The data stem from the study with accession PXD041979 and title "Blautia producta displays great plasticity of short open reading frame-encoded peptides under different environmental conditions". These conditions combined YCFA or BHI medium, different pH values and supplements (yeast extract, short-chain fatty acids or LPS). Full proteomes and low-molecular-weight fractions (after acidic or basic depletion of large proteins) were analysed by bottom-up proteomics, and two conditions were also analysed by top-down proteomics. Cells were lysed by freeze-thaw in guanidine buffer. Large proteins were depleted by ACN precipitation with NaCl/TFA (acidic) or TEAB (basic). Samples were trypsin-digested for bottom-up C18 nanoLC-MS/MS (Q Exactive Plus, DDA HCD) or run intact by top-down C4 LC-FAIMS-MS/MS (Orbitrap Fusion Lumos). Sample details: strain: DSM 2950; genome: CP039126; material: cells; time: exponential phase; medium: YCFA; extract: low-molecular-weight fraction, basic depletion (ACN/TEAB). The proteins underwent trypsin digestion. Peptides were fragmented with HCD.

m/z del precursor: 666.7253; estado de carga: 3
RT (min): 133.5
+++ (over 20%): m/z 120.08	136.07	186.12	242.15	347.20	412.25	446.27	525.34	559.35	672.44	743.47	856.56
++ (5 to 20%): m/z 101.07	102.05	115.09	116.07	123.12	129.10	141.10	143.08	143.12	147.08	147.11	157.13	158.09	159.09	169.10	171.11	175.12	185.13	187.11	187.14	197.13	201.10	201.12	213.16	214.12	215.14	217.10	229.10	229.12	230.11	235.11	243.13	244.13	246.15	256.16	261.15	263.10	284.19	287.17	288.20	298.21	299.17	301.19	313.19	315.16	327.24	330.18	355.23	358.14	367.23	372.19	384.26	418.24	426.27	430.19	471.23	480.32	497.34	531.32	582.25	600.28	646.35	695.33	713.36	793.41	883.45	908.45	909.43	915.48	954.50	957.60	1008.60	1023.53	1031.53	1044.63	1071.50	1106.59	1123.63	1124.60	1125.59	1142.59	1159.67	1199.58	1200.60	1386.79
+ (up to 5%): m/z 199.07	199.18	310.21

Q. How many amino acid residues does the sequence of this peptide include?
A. Residue count: 21.

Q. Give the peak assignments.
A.
  115.09 a2
  143.08 b2
  143.12 internal AV-CO
  157.13 internal LA-CO
  158.09 y1-NH3
  171.11 internal AV
  175.12 y1
  185.13 internal LA
  187.14 internal TL-CO
  197.13 internal TL-H2O
  201.12 internal IS
  213.16 internal VL
  215.14 internal TL
  229.12 internal LD
  242.15 b3
  246.15 y2
  284.19 internal AVL
  298.21 internal LAL
  315.16 internal GISG
  327.24 a4
  330.18 y3-NH3
  347.20 y3
  355.23 b4
  384.26 a5
  412.25 b5
  446.27 y4
  497.34 a6
  525.34 b6
  559.35 y5
  672.44 y6
  743.47 y7
  856.56 y8
  957.60 y9
  1044.63 y10
  1142.59 b13
  1159.67 y11
  1386.79 y14

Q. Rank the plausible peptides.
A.
1) AAVLGISGGLDSTLALLVTAR | secure
Apparently also in the isolation window: FDYDFDLVSGR [z=2] - b2 263.10, y4 418.24, y5 531.32, y6 646.35, y7 793.41, y8 908.45, y9 1071.50